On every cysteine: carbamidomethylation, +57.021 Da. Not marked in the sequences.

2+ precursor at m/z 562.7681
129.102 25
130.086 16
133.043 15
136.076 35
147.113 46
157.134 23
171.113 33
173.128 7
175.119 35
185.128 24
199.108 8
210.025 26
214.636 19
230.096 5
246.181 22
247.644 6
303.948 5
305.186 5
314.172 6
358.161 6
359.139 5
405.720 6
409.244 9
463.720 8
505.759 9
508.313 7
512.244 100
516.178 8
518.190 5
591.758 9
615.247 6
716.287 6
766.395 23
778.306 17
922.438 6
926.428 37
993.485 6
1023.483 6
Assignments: y1 (147.113) | y2 (246.181) | y3 (409.244) | y4 (508.313) | y6 (766.395) | y7 (926.428) | y7++ (463.720) | y8 (1023.483) | y8++ (512.244) | b2 (199.108) | b3 (359.139) | b6 (716.287) | y1-H2O (129.102) | y1-NH3 (130.086) | a2 (171.113) | int(EEV) (358.161) | int(PCEE) (516.178) | int(CEEV) (518.190) | int(PCEEV) (615.247) | int(PCEEVY) (778.306) | imm C(cam) (133.043) | imm Y (136.076)
Top hit: TPCEEVYVK
Match confidence: very strong, 99%
Molecular formula: C49H77N11O17S
Mass error: -0.3 ppm
Share of listed intensity explained: 69%
Bonds covered: 7 of 8
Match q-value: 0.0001
Protein match: Filamin-C (Flnc, Q8VHX6)
Protein's organism: Mus musculus
Measured neutral mass: 1123.522 Da
Stretches of unproven order: none

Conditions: Source species: Mus musculus. Sample conditions: strain: mHippoE-2; material: hippocampal cell line lysate; extract: RNA pulldown, streptavidin-agarose, biotin elution. Protease for the digest: trypsin. Acquired on Q Exactive HF.